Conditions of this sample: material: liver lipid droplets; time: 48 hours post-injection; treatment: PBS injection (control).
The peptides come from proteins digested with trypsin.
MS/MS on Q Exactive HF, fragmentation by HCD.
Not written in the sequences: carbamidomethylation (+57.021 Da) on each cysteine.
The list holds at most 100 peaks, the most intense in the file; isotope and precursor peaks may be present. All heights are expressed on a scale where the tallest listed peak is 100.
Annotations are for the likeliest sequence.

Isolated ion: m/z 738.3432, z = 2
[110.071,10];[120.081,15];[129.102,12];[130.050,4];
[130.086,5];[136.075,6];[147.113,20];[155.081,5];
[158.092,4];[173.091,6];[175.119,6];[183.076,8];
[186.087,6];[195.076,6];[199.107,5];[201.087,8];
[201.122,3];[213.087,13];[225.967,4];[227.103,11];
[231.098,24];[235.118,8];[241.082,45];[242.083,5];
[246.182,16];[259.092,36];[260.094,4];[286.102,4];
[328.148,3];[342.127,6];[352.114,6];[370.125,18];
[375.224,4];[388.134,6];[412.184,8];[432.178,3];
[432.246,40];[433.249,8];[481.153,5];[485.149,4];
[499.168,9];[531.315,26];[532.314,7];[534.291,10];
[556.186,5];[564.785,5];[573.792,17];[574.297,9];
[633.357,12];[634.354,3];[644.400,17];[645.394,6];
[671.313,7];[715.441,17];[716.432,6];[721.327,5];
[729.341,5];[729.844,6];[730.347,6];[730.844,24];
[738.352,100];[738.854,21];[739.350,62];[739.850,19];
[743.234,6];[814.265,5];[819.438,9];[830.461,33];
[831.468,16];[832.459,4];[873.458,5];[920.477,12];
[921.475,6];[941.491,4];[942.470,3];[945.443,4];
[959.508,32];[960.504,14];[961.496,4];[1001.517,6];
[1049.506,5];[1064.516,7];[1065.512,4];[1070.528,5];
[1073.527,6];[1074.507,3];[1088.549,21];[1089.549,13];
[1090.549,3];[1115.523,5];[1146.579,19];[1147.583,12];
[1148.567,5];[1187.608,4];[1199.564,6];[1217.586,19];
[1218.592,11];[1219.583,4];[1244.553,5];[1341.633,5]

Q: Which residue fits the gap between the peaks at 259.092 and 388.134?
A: The gap equals 129.042 and corresponds to glutamate (E), which has a residue mass of 129.043.

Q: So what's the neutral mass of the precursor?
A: 1474.672 Da, from (m/z − 1.00728) × 2.

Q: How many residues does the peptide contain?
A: 13 residues in total.

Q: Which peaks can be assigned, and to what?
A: 147.113 y1 +K, 246.182 y2 +V, 375.224 y3 +E, 432.246 y4 +G, 531.315 y5 +V, 644.400 y6 +L, 715.441 y7 +A, 830.461 y8 +D, 959.508 y9 +E, 1088.549 y10 +E, 1217.586 y11 +E, 259.092 b2 +EE, 388.134 b3 +E, 129.102 y1-H2O, 130.086 y1-NH3, 941.491 y9-H2O, 942.470 y9-NH3, 1070.528 y10-H2O, 241.082 b2-H2O, 370.125 b3-H2O, 499.168 b4-H2O, 743.234 b6-H2O, 814.265 b7-H2O, 231.098 a2, 729.341 p-H2O++, 242.083 b2-H2O isotope, 260.094 b2 isotope, 433.249 y4 isotope, 532.314 y5 isotope, 729.844 p-H2O++ isotope, 730.347 p-H2O++ 2nd isotope, 831.468 y8 isotope, 960.504 y9 isotope, 1089.549 y10 isotope, 1090.549 y10 2nd isotope, 1218.592 y11 isotope

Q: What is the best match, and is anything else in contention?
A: EEEEEDALVGEVK - 0.99